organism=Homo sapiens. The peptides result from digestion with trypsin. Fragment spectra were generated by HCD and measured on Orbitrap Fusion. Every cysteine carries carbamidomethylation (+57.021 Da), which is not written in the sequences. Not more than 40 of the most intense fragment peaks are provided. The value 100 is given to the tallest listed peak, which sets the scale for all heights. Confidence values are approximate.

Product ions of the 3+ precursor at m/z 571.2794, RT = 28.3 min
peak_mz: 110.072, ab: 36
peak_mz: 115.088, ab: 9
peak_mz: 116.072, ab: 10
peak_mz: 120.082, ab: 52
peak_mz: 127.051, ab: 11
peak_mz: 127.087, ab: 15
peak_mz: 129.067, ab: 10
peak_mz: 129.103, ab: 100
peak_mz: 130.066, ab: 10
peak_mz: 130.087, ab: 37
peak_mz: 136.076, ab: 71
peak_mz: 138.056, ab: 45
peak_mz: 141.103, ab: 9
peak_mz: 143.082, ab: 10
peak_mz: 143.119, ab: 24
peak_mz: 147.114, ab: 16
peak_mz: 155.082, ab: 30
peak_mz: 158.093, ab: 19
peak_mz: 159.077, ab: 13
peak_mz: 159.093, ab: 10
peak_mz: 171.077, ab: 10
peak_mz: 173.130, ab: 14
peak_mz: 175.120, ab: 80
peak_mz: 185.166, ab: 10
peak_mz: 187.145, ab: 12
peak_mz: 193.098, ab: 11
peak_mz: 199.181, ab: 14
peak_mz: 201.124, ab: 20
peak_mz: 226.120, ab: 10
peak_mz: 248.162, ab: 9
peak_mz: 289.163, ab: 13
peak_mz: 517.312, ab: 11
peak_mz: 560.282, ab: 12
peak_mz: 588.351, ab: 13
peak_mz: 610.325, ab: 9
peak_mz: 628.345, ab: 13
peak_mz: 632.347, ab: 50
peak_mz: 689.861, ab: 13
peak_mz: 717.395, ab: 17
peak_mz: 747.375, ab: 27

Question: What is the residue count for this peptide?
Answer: 14 residues.

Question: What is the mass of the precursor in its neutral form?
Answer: Multiplying (m/z − 1.00728) by 3 gives a neutral mass of 1710.816 Da.

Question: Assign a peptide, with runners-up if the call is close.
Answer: {"AM[Oxidation]DDKRFDEATQLR": 0.99}

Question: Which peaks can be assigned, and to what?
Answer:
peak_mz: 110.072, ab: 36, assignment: ?
peak_mz: 115.088, ab: 9, assignment: ?
peak_mz: 116.072, ab: 10, assignment: ?
peak_mz: 120.082, ab: 52, assignment: imm(F)
peak_mz: 127.051, ab: 11, assignment: ?
peak_mz: 127.087, ab: 15, assignment: ?
peak_mz: 129.067, ab: 10, assignment: ?
peak_mz: 129.103, ab: 100, assignment: ?
peak_mz: 130.066, ab: 10, assignment: ?
peak_mz: 130.087, ab: 37, assignment: ?
peak_mz: 136.076, ab: 71, assignment: ?
peak_mz: 138.056, ab: 45, assignment: ?
peak_mz: 141.103, ab: 9, assignment: ?
peak_mz: 143.082, ab: 10, assignment: ?
peak_mz: 143.119, ab: 24, assignment: ?
peak_mz: 147.114, ab: 16, assignment: ?
peak_mz: 155.082, ab: 30, assignment: b2-CH4SO
peak_mz: 158.093, ab: 19, assignment: y1-NH3
peak_mz: 159.077, ab: 13, assignment: ?
peak_mz: 159.093, ab: 10, assignment: ?
peak_mz: 171.077, ab: 10, assignment: ?
peak_mz: 173.130, ab: 14, assignment: ?
peak_mz: 175.120, ab: 80, assignment: y1
peak_mz: 185.166, ab: 10, assignment: ?
peak_mz: 187.145, ab: 12, assignment: ?
peak_mz: 193.098, ab: 11, assignment: ?
peak_mz: 199.181, ab: 14, assignment: ?
peak_mz: 201.124, ab: 20, assignment: ?
peak_mz: 226.120, ab: 10, assignment: ?
peak_mz: 248.162, ab: 9, assignment: ?
peak_mz: 289.163, ab: 13, assignment: ?
peak_mz: 517.312, ab: 11, assignment: y4
peak_mz: 560.282, ab: 12, assignment: ?
peak_mz: 588.351, ab: 13, assignment: y5
peak_mz: 610.325, ab: 9, assignment: ?
peak_mz: 628.345, ab: 13, assignment: ?
peak_mz: 632.347, ab: 50, assignment: y10^2
peak_mz: 689.861, ab: 13, assignment: y11^2
peak_mz: 717.395, ab: 17, assignment: y6
peak_mz: 747.375, ab: 27, assignment: y12^2

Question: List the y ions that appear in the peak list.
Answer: y1, y4, y5, y6, y10, y11 and y12.